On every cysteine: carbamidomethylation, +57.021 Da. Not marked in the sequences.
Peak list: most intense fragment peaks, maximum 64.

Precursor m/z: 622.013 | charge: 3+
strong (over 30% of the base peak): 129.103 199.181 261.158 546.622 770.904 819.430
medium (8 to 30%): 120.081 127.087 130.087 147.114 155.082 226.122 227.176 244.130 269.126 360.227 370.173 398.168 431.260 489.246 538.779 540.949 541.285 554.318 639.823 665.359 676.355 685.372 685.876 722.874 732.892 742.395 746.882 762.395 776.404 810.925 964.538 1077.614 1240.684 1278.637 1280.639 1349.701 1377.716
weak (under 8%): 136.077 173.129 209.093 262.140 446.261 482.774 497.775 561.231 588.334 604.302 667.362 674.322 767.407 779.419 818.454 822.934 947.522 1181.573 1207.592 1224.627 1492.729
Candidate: LLPGNEYIFRVMAVNK - confident, 99%
Modifications: none; Formula: C86H138N22O22S; Calculated monoisotopic mass: 1863.0077 Da; Share of listed intensity explained: 69%; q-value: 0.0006; Neutral mass: 1863.017 Da; Order not shown by the fragments: F9-M12
Assignments: 120.081 -> immonium F, 127.087 -> int(PG-CO), 129.103 -> y1-H2O, 130.087 -> y1-NH3, 136.077 -> immonium Y, 147.114 -> y1, 155.082 -> int(PG), 199.181 -> a2, 227.176 -> b2, 244.130 -> y2-NH3, 261.158 -> y2, 269.126 -> int(PGN), 360.227 -> y3, 398.168 -> int(PGNE), 431.260 -> y4, 482.774 -> y8²⁺, 546.622 -> y14³⁺, 561.231 -> int(PGNEY), 674.322 -> int(PGNEYI), 676.355 -> y11-H2O²⁺, 685.372 -> y11²⁺, 685.876 -> y11²⁺ isotope, 742.395 -> y12²⁺, 762.395 -> y13-NH3²⁺, 770.904 -> y13²⁺, 810.925 -> y14-NH3²⁺, 819.430 -> y14²⁺, 947.522 -> y8-NH3, 964.538 -> y8, 1077.614 -> y9, 1240.684 -> y10

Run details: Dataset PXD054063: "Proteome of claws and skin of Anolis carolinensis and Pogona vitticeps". Species in the dataset: Anolis carolinensis and Pogona vitticeps. Sample conditions: material: back skin. Protease: trypsin. Spectra were acquired by HCD fragmentation; the instrument was Orbitrap Exploris 480.